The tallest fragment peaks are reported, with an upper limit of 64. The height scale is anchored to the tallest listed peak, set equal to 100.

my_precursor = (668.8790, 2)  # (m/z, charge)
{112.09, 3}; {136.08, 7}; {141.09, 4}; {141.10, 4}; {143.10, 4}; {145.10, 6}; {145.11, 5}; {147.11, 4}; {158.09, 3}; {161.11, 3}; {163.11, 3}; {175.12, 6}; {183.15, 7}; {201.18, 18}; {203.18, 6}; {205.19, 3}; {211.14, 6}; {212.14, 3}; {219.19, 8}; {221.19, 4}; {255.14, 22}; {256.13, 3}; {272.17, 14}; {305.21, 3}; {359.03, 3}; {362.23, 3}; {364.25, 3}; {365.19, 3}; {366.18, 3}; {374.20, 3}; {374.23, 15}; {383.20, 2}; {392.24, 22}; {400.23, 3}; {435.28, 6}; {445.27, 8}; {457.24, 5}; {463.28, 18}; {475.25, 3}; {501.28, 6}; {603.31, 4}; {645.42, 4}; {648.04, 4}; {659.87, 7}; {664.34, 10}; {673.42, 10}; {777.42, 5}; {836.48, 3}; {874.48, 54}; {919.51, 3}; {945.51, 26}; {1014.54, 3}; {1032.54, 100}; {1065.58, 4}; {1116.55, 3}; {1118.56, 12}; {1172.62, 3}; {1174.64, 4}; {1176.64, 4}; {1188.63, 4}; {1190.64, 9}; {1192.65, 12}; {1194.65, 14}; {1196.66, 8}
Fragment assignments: imm R-NH3 112.09, imm Y 136.08, y1-NH3 158.09, y1 175.12, int(PI-CO) 183.15, int(PI) 211.14, y2-NH3 255.14, y2 272.17, cleaved tag 305.21, a1 364.25, int(PIY) 374.20, y3-NH3 383.20, b1 392.24, y3 400.23, a2 435.28, b2-H2O 445.27, b2 463.28, int(PIYT) 475.25, y4 501.28, int(PIYTQ) 603.31, a4 645.42, parent-H2O++ 659.87, y5 664.34, b4 673.42, y6 777.42, b5 836.48, y7 874.48, b6-H2O 919.51, y8 945.51, b7 1065.58
Candidate: [+304.2054]-SAPIYTQPR
Chance of being right: 0.99
Alternative assignments: none
Modifications: an iTRAQ 8-plex tag on the N-terminus
Calculated monoisotopic mass: 1335.7454 Da
Error: -1.4 ppm
Explained intensity: 49%
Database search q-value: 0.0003
Measured neutral mass: 1335.743 Da
Order not fixed by the main ion series: none

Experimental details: Organism(s): Triticum aestivum. The protein sample was treated with trypsin for digestion. The instrument was Q Exactive HF.